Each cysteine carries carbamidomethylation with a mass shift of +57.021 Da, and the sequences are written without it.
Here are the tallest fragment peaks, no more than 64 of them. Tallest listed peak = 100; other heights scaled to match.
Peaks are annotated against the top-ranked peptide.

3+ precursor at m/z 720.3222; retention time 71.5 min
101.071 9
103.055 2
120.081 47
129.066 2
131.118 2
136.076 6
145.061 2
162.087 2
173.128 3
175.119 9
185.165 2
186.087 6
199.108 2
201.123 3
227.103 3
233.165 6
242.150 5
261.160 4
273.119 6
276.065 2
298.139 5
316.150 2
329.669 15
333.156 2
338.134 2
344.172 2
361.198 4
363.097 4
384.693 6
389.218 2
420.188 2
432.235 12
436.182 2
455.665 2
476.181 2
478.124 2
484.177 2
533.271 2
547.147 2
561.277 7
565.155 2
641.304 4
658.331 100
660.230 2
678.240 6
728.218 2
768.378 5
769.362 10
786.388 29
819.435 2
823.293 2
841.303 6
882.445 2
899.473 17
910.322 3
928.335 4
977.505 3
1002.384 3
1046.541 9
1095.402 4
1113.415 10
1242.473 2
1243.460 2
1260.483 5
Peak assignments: y1 +R at 175.119, y2 +W at 361.198, y3 +A at 432.235, y4 +E at 561.277, y5 +P at 658.331, y5^2 at 329.669, y6 +Q at 786.388, y7 +L at 899.473, y8 +F at 1046.541, b2 +LS at 201.123, b3 +D at 316.150, b4 +C at 476.181, b6 +SD at 678.240, b7 +Y at 841.303, b8 +S at 928.335, b10 +GQ at 1113.415, b11 +F at 1260.483, y2-NH3 at 344.172, y5-NH3 at 641.304, y6-H2O at 768.378, y6-NH3 at 769.362, y6-H2O^2 at 384.693, y7-NH3 at 882.445, b3-H2O at 298.139, b6-H2O at 660.230, b7-H2O at 823.293, b8-H2O at 910.322, b10-H2O at 1095.402, b11-H2O at 1242.473, b11-NH3 at 1243.460, a2 at 173.128, internal SG at 145.061, internal GQ at 186.087, internal PE-CO at 199.108, internal PE at 227.103, internal FL-CO at 233.165, internal LQ at 242.150, internal FL at 261.160, internal SGQ at 273.119, internal DC at 276.065, internal GQF at 333.156, internal SDC at 363.097, internal QFL at 389.218, internal SGQF at 420.188, internal YSGQ at 436.182, internal DCSD at 478.124, immonium Q at 101.071, immonium F at 120.081, immonium Y at 136.076
Proposed sequence: LSDCSDYSGQFLQPEAWR (high)
Modifications: only the fixed ones
Monoisotopic mass: 2157.9426 Da
Backbone bonds with an ion: 14 of 17

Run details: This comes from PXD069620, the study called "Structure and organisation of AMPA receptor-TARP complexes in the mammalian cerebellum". Organism of origin: Sus scrofa domesticus. Conditions of this sample: material: cerebellar synaptosome AMPA receptor complexes; treatment: GluA4 nanobody (Nb74) pull-down. Cleaved with trypsin. For these measurements the instrument was Q Exactive Plus and fragmentation was done by HCD.